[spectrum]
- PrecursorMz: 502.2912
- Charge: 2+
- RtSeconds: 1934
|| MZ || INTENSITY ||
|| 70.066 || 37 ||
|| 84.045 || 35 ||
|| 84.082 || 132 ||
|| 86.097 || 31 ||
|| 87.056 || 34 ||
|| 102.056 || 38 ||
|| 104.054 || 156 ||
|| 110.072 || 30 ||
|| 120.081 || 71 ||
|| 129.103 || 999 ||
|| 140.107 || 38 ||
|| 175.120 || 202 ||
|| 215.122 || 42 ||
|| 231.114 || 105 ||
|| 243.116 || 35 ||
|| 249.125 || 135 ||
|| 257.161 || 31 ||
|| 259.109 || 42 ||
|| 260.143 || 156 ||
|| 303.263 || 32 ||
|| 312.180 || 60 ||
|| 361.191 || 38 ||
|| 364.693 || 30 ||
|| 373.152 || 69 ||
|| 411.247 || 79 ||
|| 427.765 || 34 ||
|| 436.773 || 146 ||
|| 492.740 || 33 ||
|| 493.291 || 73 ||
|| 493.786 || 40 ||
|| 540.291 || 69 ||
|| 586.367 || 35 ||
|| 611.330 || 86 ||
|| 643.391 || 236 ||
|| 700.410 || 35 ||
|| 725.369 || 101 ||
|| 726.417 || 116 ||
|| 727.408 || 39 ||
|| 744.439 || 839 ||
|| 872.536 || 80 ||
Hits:
1. MKTGNK[+56.0262]IR - 90%
Precursor error: +3.4 ppm
Matched intensity: 49%
Bonds covered: 5 of 7
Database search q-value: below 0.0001
Neutral mass: 1002.568 Da
Peaks accounted for: immonium K-NH3 84.082; immonium L/I 86.097; immonium N 87.056; immonium M 104.054; y1 175.120; b2-NH3 243.116; b2 260.143; b3 361.191; y7-H2O^2 427.765; y7^2 436.773; precursor-H2O^2 493.291; y4 586.367; y5 643.391; y6-NH3 727.408; y6 744.439; y7 872.536

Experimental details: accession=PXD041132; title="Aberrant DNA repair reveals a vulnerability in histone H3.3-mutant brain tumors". Species: Homo sapiens. Digestion was done with trypsin. The instrument in this experiment was Q Exactive HF; ions were fragmented by HCD.